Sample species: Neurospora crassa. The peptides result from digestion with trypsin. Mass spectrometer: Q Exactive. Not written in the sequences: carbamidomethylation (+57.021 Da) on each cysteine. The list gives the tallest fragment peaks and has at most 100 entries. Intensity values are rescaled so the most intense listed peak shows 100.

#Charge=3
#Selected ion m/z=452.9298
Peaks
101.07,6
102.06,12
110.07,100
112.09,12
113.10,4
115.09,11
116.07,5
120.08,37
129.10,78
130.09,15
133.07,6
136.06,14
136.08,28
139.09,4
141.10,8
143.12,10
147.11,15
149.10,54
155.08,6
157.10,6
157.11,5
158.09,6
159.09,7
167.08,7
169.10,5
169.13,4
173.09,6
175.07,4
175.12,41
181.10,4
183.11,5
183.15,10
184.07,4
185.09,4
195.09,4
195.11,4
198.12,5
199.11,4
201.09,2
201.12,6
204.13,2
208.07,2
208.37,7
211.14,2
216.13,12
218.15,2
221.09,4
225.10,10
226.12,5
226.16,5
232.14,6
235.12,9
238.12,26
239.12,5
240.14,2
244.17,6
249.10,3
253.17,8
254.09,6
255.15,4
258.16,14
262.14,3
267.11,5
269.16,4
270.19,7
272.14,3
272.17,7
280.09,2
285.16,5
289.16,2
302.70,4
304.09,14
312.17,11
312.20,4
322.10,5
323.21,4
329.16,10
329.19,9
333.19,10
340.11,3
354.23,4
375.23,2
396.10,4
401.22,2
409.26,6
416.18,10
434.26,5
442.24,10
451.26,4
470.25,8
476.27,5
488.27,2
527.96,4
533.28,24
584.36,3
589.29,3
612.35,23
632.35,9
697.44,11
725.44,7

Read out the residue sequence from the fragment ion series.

Precursor m/z 452.9298 at 3+ works out to 1355.768 Da neutral mass.

The y ladder begins at 19.018 (water plus a proton) and is read from the C-terminus:
y1 175.12: +156.10 = R
y2 232.14: +57.02 = G
y3 329.19: +97.05 = P
y4 476.27: +147.08 = F
y5 533.28: +57.01 = G
y6 632.35: +99.07 = V
Delta mass, final y ion to intact peptide (MH+): 724.42 = an unassigned stretch

For the b series, read from the N-terminus and start from a proton (1.007):
b 329.16: +328.15 = an unassigned stretch
b 442.24: +113.08 = L/I
b 612.35: +170.11 = possibly A + V, or G + L/I
b 725.44: +113.09 = L/I

Together the steps give [328.15 Da]L[170.11 Da]LVGFPGR, with each open stretch written as its mass. Mass does not tell L from I, so L stands for either.

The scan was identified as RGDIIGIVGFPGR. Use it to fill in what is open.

RGD weighs 328.150, for the gap of 328.15.
IG weighs 170.106, for the gap of 170.11.
Calculated mass 1355.767 Da; observed 1355.768 Da.

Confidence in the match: confident, 99%
Annotated peaks: imm(R-NH3) 112.09; imm(F) 120.08; y1-H2O+ 157.11; y1-NH3+ 158.09; y1+ 175.12; y2+ 232.14; b5-H2O++ 269.16; y3-NH3+ 312.17; b3+ 329.16; y3+ 329.19; int VGFP 401.22; b4+ 442.24; y4+ 476.27; y5+ 533.28; b6+ 612.35; y6+ 632.35; a7+ 697.44; b7+ 725.44